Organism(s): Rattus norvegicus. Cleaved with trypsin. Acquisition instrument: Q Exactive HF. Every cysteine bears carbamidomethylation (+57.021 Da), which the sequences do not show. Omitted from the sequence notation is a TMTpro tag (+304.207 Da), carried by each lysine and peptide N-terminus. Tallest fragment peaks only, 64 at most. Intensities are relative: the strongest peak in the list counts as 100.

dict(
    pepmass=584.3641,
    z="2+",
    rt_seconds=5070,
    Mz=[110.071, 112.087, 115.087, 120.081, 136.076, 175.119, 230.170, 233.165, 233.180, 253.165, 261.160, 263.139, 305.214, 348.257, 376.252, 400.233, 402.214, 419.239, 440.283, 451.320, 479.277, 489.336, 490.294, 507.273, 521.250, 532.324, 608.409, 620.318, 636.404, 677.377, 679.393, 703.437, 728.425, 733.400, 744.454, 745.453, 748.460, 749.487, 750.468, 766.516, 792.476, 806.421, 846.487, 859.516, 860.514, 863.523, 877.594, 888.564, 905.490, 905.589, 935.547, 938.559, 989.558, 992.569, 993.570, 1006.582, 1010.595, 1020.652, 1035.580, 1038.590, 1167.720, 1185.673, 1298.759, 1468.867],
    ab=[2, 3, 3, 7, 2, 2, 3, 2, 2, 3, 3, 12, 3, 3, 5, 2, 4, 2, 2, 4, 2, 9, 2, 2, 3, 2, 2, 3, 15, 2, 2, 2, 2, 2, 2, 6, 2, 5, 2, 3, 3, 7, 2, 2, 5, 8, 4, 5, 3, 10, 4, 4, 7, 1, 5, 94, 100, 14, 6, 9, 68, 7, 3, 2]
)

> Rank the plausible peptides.
#1 ALFIRPF (98%)

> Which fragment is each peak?
y2 (263.139) | y3 (419.239) | y4 (532.324) | y5 (679.393) | y6 (792.476) | b1 (376.252) | b2 (489.336) | b3 (636.404) | b4 (749.487) | b5 (905.589) | y3-NH3 (402.214) | b5-NH3 (888.564) | a1 (348.257) | a3 (608.409) | a5 (877.594) | prec (1167.720) | immonium R-NH3 (112.087) | immonium F (120.081) | tag ion (305.214)